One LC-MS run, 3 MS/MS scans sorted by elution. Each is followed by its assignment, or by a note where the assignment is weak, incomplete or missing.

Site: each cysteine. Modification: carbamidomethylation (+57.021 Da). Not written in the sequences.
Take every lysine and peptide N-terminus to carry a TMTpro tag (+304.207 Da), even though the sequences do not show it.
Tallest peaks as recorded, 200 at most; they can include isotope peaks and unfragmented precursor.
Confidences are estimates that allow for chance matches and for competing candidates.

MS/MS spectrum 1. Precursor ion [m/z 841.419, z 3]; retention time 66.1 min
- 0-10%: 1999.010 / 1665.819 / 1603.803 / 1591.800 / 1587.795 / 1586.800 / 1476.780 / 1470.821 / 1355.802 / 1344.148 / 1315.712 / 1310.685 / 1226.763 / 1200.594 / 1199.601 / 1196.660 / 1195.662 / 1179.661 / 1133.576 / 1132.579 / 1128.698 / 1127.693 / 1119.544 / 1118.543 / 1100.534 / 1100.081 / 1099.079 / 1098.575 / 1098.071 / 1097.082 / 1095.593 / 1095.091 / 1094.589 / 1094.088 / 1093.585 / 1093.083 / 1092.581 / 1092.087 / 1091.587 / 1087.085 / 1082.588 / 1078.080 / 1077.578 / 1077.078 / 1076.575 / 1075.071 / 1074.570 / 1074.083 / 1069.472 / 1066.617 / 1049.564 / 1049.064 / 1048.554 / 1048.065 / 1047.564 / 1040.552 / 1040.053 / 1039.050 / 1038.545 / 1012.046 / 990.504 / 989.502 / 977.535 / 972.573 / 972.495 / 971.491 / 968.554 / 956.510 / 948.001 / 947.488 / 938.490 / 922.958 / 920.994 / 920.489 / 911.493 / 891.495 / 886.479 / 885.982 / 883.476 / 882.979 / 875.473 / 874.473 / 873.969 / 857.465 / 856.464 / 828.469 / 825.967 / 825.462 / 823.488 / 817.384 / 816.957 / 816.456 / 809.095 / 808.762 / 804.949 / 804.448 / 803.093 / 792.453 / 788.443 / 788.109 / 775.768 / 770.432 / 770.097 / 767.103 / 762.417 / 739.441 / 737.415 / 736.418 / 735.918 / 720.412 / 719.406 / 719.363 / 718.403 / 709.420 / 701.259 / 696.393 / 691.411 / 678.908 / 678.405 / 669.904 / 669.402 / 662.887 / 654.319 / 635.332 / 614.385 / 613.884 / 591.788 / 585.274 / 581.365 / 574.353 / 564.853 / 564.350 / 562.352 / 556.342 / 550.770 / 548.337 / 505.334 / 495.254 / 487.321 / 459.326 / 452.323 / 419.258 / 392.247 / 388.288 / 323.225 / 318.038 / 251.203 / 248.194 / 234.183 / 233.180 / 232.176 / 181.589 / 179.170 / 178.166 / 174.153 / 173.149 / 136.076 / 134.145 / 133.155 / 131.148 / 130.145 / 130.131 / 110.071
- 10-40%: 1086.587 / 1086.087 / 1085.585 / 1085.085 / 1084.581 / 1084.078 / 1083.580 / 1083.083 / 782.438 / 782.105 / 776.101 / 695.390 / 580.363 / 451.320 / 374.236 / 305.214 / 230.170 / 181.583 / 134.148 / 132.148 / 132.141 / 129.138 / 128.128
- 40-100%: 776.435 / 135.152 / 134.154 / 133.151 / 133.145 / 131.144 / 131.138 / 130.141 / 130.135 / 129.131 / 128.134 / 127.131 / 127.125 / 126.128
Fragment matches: {"451.320": "y1", "580.363": "y2", "695.390": "y3", "1127.693": "y4", "564.350": "y4++", "1226.763": "y5", "613.884": "y5++", "1355.802": "y6", "678.405": "y6++", "1470.821": "y7", "735.918": "y7++", "804.448": "y8++", "885.982": "y9++", "562.352": "y2-H2O", "669.402": "y6-H2O++", "920.489": "y10-H3PO4++", "487.321": "b2-H3PO4", "654.319": "b3-H3PO4", "817.384": "b4-H3PO4", "1069.472": "b6-H3PO4", "922.958": "b10-H3PO4++", "808.762": "parent-H3PO4+++", "110.071": "imm(H)", "136.076": "imm(Y)", "305.214": "tag ion", "126.128": "tag reporter", "127.125": "tag reporter", "127.131": "tag reporter", "128.128": "tag reporter", "128.134": "tag reporter", "129.131": "tag reporter", "129.138": "tag reporter", "130.131": "tag reporter", "130.135": "tag reporter", "130.141": "tag reporter", "130.145": "tag reporter", "131.138": "tag reporter", "131.144": "tag reporter", "131.148": "tag reporter", "132.141": "tag reporter", "132.148": "tag reporter", "133.145": "tag reporter", "133.151": "tag reporter", "133.155": "tag reporter", "134.145": "tag reporter", "134.148": "tag reporter", "134.154": "tag reporter", "135.152": "tag reporter", "452.323": "y1 isotope", "564.853": "y4++ isotope", "581.365": "y2 isotope", "614.385": "y5++ isotope", "669.904": "y6-H2O++ isotope", "678.908": "y6++ isotope", "696.393": "y3 isotope", "736.418": "y7++ isotope", "804.949": "y8++ isotope", "809.095": "parent-H3PO4+++ isotope", "886.479": "y9++ isotope", "920.994": "y10-H3PO4++ isotope", "1128.698": "y4 isotope"}
Shortlist:
* S[Phospho]LS[Phospho]YHDEVKDEK (confidence 0.60)
* S[Phospho]LSY[Phospho]HDEVKDEK (confidence 0.20)
* SLS[Phospho]Y[Phospho]HDEVKDEK (confidence 0.15)
Positional isomers that this scan does not fully resolve.

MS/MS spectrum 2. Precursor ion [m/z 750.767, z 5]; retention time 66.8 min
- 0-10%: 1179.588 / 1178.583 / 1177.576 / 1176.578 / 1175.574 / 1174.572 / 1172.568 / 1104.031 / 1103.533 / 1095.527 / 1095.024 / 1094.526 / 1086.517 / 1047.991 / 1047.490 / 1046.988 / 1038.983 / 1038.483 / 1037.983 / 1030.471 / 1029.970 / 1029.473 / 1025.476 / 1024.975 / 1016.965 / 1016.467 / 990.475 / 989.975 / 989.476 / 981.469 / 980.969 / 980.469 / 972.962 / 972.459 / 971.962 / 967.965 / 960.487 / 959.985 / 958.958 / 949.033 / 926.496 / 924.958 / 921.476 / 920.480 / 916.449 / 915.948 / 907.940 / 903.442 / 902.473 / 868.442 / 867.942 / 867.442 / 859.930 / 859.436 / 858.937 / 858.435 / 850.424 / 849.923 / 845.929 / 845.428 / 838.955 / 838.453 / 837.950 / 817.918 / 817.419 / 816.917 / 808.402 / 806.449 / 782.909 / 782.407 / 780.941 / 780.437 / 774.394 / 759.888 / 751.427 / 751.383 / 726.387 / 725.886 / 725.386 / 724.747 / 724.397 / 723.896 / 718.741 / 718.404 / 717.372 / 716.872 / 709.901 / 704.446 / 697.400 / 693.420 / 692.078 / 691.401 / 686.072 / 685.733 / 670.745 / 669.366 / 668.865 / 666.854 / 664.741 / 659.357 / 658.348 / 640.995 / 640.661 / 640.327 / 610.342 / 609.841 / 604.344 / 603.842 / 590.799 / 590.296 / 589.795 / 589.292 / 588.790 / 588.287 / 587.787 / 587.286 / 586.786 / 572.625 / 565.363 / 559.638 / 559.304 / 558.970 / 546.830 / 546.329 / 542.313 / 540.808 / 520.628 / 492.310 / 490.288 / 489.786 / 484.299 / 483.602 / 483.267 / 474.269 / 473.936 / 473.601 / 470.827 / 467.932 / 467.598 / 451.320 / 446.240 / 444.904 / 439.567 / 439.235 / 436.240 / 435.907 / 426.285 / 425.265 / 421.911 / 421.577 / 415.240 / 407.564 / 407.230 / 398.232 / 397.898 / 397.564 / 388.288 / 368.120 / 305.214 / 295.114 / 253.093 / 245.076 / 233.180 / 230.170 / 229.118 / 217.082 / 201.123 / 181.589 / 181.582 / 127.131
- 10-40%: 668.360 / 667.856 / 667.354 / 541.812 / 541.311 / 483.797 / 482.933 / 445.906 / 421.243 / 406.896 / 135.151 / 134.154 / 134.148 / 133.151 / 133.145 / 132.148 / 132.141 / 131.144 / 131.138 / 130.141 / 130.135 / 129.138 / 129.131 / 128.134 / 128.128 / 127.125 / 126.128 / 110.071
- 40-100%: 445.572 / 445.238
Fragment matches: {"451.320": "y1", "565.363": "y2", "693.420": "y3", "425.265": "y4++", "489.786": "y5++", "546.329": "y6++", "603.842": "y7++", "725.386": "y9++", "782.407": "y10++", "426.285": "b2++", "483.797": "b3++", "541.311": "b4++", "609.841": "b5++", "406.896": "b5+++", "667.354": "b6++", "445.238": "b6+++", "723.896": "b7++", "482.933": "b7+++", "780.437": "b8++", "520.628": "b8+++", "837.950": "b9++", "558.970": "b9+++", "902.473": "b10++", "959.985": "b11++", "640.327": "b11+++", "659.357": "y8-H2O++", "716.872": "y9-NH3++", "816.917": "y11-H3PO4++", "867.442": "y12-H3PO4++", "924.958": "y13-H3PO4++", "989.476": "y14-H3PO4++", "1046.988": "y15-H3PO4++", "1103.533": "y16-H3PO4++", "658.348": "b6-H2O++", "201.123": "internal DI-CO", "217.082": "internal DT", "229.118": "internal DI", "245.076": "internal DE", "253.093": "internal DH", "368.120": "internal DDH", "110.071": "imm(H)", "305.214": "tag ion", "126.128": "tag reporter", "127.125": "tag reporter", "127.131": "tag reporter", "128.128": "tag reporter", "128.134": "tag reporter", "129.131": "tag reporter", "129.138": "tag reporter", "130.135": "tag reporter", "130.141": "tag reporter", "131.138": "tag reporter", "131.144": "tag reporter", "132.141": "tag reporter", "132.148": "tag reporter", "133.145": "tag reporter", "133.151": "tag reporter", "134.148": "tag reporter", "134.154": "tag reporter", "135.151": "tag reporter", "407.230": "b5+++ isotope", "407.564": "b5+++ 2nd isotope", "445.572": "b6+++ isotope", "445.906": "b6+++ 2nd isotope", "446.240": "b6+++ 3rd isotope", "483.267": "b7+++ isotope", "483.602": "b7+++ 2nd isotope", "484.299": "b3++ isotope", "490.288": "y5++ isotope", "541.812": "b4++ isotope", "542.313": "b4++ 2nd isotope", "546.830": "y6++ isotope", "559.304": "b9+++ isotope", "559.638": "b9+++ 2nd isotope", "604.344": "y7++ isotope", "610.342": "b5++ isotope", "640.661": "b11+++ isotope", "640.995": "b11+++ 2nd isotope", "667.856": "b6++ isotope", "668.360": "b6++ 2nd isotope", "668.865": "b6++ 3rd isotope", "717.372": "y9-NH3++ isotope", "724.397": "b7++ isotope", "725.886": "y9++ isotope", "726.387": "y9++ 2nd isotope", "780.941": "b8++ isotope", "782.909": "y10++ isotope", "817.419": "y11-H3PO4++ isotope", "817.918": "y11-H3PO4++ 2nd isotope", "838.453": "b9++ isotope", "838.955": "b9++ 2nd isotope", "867.942": "y12-H3PO4++ isotope", "868.442": "y12-H3PO4++ 2nd isotope", "960.487": "b11++ isotope", "989.975": "y14-H3PO4++ isotope", "990.475": "y14-H3PO4++ 2nd isotope", "1047.490": "y15-H3PO4++ isotope", "1047.991": "y15-H3PO4++ 2nd isotope", "1104.031": "y16-H3PO4++ isotope"}
Shortlist:
* KNDDHDIIDEDTS[Phospho]NNEDLERQNK (confidence 0.90)
* KNDDHDIIDEDT[Phospho]SNNEDLERQNK (confidence 0.10)
Positional isomers that this scan does not fully resolve.
Chemical formula: C133[13C]21H249N38[15N]6O61P
Matched intensity: 75%

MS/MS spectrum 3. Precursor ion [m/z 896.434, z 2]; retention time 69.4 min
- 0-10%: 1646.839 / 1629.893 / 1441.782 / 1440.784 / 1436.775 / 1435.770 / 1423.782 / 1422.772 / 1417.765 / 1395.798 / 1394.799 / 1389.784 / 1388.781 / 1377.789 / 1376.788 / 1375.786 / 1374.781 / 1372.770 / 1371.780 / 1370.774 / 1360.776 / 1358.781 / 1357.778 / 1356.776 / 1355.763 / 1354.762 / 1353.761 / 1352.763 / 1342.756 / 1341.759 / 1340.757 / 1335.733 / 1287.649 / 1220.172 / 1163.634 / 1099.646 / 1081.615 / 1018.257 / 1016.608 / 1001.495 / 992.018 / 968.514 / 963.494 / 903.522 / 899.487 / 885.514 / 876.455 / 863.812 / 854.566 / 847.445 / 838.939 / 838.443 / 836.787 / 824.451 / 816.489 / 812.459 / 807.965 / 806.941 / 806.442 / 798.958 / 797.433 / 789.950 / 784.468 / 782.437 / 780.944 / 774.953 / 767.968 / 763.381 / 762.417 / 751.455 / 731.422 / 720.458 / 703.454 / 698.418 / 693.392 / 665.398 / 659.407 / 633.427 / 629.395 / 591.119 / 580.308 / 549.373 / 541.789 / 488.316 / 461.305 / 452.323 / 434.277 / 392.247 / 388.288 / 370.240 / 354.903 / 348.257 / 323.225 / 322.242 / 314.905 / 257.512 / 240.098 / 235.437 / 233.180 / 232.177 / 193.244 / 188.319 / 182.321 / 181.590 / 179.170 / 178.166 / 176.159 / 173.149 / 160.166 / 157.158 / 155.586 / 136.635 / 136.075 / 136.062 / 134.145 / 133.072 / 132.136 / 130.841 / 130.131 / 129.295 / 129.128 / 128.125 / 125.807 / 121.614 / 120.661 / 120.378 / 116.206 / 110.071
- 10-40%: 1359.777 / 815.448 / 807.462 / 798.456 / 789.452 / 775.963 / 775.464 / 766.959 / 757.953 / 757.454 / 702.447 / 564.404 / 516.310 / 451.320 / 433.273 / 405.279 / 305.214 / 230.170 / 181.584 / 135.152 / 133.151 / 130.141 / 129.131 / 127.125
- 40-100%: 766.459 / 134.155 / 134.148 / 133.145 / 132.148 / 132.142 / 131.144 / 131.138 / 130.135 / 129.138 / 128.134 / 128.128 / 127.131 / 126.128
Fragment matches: {"451.320": "y1", "564.404": "y2", "433.273": "b1", "580.308": "b2", "693.392": "b3", "633.427": "y3-H3PO4", "720.458": "y4-H3PO4", "1001.495": "y6-H3PO4", "516.310": "b2-CH4SO", "629.395": "b3-CH4SO", "762.417": "b4-H3PO4", "876.455": "b5-H3PO4", "963.494": "b6-H3PO4", "405.279": "a1", "665.398": "a3", "847.445": "parent-H3PO4++", "305.214": "tag ion", "126.128": "tag reporter", "127.125": "tag reporter", "127.131": "tag reporter", "128.125": "tag reporter", "128.128": "tag reporter", "128.134": "tag reporter", "129.128": "tag reporter", "129.131": "tag reporter", "129.138": "tag reporter", "130.131": "tag reporter", "130.135": "tag reporter", "130.141": "tag reporter", "131.138": "tag reporter", "131.144": "tag reporter", "132.136": "tag reporter", "132.142": "tag reporter", "132.148": "tag reporter", "133.145": "tag reporter", "133.151": "tag reporter", "134.145": "tag reporter", "134.148": "tag reporter", "134.155": "tag reporter", "135.152": "tag reporter", "434.277": "b1 isotope", "452.323": "y1 isotope"}
Shortlist:
* QM[Oxidation]LS[Phospho]NSS[Phospho]LK (confidence 0.95)
Chemical formula: C57[13C]14H126N14[15N]4O28P2S
Matched intensity: 66%

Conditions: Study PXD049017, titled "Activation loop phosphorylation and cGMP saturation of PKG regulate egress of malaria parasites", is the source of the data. The origin of the sample is Plasmodium falciparum 3D7. The sample: strain: 3D7; material: schizonts; treatment: compound 2 for 2 h then washout for 15 min; extract: phosphopeptides (SMOAC TiO2 and Fe-NTA), high pH reversed-phase fraction; tmt mix: PKG-GFP control, pkg T695A and pkg T695E lines (rapamycin treated), 3 biological x 2 technical replicates; fraction: 4. Protein cleavage by trypsin. Instrument used: Orbitrap Eclipse. Fragmentation used: HCD.